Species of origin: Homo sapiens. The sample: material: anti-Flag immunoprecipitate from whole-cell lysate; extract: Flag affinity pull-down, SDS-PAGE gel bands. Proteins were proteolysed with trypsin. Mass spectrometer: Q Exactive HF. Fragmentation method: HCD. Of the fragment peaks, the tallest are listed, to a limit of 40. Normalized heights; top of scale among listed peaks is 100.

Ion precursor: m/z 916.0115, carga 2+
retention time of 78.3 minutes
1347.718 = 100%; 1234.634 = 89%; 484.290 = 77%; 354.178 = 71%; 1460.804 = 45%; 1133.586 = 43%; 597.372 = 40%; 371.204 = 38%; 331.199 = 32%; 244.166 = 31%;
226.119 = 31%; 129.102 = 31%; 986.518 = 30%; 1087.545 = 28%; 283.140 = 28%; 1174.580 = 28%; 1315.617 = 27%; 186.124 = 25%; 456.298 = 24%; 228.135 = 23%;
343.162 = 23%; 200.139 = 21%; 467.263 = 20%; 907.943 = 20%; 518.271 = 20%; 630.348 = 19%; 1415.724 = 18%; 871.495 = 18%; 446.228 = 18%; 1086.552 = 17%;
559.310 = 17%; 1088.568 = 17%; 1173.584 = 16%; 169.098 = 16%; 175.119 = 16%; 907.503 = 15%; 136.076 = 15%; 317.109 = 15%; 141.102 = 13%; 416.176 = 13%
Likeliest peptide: [Carbamidomethyl]-AGGKILTFDQLALDSPK (0.65); or AGGK[Carbamidomethyl]ILTFDQLALDSPK (0.05)
The site of the modification is ambiguous.
What each peak is (first sequence):
1347.718 = 100% <y_12>; 1234.634 = 89% <y_11>; 484.290 = 77% <b_5>; 354.178 = 71% <b_4-NH3>; 1460.804 = 45% <y_13>; 1133.586 = 43% <y_10>; 597.372 = 40% <b_6>; 371.204 = 38% <b_4>; 331.199 = 32% <y_3>; 244.166 = 31% <y_2>;
226.119 = 31% <?>; 129.102 = 31% <y_1-H2O>; 986.518 = 30% <y_9>; 1087.545 = 28% <?>; 283.140 = 28% <?>; 1174.580 = 28% <?>; 1315.617 = 27% <?>; 186.124 = 25% <int GK>; 456.298 = 24% <a_5>; 228.135 = 23% <?>;
343.162 = 23% <?>; 200.139 = 21% <?>; 467.263 = 20% <b_5-NH3>; 907.943 = 20% <?>; 518.271 = 20% <?>; 630.348 = 19% <y_6>; 1415.724 = 18% <?>; 871.495 = 18% <y_8>; 446.228 = 18% <y_4>; 1086.552 = 17% <?>;
559.310 = 17% <y_5>; 1088.568 = 17% <b_10>; 1173.584 = 16% <?>; 169.098 = 16% <?>; 175.119 = 16% <?>; 907.503 = 15% <?>; 136.076 = 15% <?>; 317.109 = 15% <?>; 141.102 = 13% <?>; 416.176 = 13% <?>